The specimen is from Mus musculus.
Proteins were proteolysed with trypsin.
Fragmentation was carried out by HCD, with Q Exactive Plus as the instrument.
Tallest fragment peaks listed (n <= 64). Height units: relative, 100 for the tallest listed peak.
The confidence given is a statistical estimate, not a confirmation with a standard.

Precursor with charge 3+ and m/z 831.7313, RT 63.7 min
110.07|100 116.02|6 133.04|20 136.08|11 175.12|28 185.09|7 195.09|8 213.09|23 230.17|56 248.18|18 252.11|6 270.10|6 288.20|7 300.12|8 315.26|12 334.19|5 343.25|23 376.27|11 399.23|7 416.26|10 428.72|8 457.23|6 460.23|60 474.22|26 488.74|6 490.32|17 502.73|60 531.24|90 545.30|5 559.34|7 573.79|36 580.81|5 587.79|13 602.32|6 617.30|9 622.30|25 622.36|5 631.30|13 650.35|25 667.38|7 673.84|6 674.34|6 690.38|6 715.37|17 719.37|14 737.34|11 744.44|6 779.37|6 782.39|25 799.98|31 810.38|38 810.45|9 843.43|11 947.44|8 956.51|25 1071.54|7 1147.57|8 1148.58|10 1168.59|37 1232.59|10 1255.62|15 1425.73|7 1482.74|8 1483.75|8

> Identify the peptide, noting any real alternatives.
(+229.16)-IFC(+57.02)C(+57.02)HGGLSPDLQSM(+15.99)EQIR, almost certain

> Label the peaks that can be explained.
imm(H) 110.07 | imm(C(cam)) 133.04 | y1 175.12 | internal SP 185.09 | internal HG 195.09 | internal PD 213.09 | intact tag 230.17 | internal HGG 252.11 | y2 288.20 | internal SPD 300.12 | a1 315.26 | b1 343.25 | y3 416.26 | b5++ 474.22 | b2 490.32 | b6++ 502.73 | b7++ 531.24 | y4 545.30 | b8++ 587.79 | b9-H2O++ 622.30 | a3 622.36 | b9++ 631.30 | b3 650.35 | y6-CH4SO 715.37 | b11++ 737.34 | y6 779.37 | a4 782.39 | b4 810.38 | y7-CH4SO 843.43 | b5 947.44 | y8-CH4SO 956.51 | y9-CH4SO 1071.54 | y10-CH4SO 1168.59 | y10 1232.59 | y11-CH4SO 1255.62 | y13-CH4SO 1425.73 | y14-CH4SO 1482.74 | y14-CH4SO M+1 1483.75

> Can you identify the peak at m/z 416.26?
Peak m/z 416.26 -> y3: the last 3 residues (QIR), charge 1+.

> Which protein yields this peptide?
Serine/threonine-protein phosphatase PP1-alpha catalytic subunit (Ppp1ca, P62137), residues 169 to 187 (other genes whose proteins hold it: 2).

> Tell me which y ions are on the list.
y1, y2, y3, y4, y6 and y10.